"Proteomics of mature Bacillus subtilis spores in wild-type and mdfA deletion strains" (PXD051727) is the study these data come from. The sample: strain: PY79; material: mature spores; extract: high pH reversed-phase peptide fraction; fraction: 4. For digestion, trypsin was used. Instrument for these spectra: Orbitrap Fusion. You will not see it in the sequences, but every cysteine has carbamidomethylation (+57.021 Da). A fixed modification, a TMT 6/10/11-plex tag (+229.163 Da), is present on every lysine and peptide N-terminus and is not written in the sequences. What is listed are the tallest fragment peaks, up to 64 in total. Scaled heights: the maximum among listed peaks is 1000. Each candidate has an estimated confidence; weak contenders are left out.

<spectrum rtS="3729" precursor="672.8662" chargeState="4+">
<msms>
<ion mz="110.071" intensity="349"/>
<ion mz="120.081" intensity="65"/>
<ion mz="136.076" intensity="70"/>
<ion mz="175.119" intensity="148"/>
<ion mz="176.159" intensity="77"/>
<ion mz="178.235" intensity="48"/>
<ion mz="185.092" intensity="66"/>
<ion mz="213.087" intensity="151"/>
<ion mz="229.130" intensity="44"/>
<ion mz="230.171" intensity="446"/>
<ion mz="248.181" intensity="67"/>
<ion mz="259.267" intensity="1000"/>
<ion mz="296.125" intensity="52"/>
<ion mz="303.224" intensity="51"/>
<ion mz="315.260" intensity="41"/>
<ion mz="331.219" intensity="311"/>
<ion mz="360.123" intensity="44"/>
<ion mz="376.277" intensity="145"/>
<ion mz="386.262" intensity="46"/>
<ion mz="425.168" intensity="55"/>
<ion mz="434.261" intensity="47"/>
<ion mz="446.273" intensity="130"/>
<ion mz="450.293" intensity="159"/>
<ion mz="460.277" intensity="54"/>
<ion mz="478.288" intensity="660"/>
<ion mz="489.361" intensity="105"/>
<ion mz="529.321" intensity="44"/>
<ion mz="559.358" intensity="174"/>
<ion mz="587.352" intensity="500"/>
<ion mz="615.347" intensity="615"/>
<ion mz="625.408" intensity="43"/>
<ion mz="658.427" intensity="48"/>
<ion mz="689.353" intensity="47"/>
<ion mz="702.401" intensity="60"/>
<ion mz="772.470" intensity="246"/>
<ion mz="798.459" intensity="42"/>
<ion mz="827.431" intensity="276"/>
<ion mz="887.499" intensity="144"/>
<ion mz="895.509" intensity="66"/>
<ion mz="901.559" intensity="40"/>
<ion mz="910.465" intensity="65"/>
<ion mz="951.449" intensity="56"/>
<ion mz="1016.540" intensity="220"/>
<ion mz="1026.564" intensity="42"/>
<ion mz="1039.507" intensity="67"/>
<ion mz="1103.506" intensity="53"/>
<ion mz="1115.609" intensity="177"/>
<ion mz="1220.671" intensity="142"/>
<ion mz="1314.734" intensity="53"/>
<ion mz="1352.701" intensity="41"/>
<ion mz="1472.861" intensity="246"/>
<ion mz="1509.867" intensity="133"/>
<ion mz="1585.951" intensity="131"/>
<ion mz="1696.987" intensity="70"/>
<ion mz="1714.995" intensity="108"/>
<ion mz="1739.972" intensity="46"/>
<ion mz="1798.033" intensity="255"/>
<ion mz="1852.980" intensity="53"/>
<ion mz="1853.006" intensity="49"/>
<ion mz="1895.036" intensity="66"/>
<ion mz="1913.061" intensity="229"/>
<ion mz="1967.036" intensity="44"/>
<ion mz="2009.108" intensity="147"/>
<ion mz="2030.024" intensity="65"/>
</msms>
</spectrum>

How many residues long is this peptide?
Peptide length = 19 residues.

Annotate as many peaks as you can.
175.119 y1 +R
446.273 y4 +TVA
559.358 y5 +L
658.427 y6 +V
772.470 y7 +N
887.499 y8 +D
1016.540 y9 +E
1115.609 y10 +V
1472.861 y11 +K
1585.951 y12 +I
529.321 y12(3+)
1714.995 y13 +E
331.219 b1 +T
478.288 b2 +F
615.347 b3 +H
827.431 b5 +PD
1103.506 b7 +M(ox)E
229.130 y2-17
1696.987 y13-18
1798.033 y14-64
1913.061 y15-64
460.277 b2-18
910.465 b6-64
1039.507 b7-64
1852.980 b12-64
1967.036 b13-64
303.224 a1
450.293 a2
587.352 a3
185.092 int. PD-28
213.087 int. PD
360.123 int. PDM(ox)
110.071 immonium H
120.081 immonium F
230.171 cleaved tag

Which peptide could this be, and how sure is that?
TFHPDM(ox)EIKVEDNVLTVAR (0.99)

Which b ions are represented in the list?
b1, b2, b3, b5 and b7.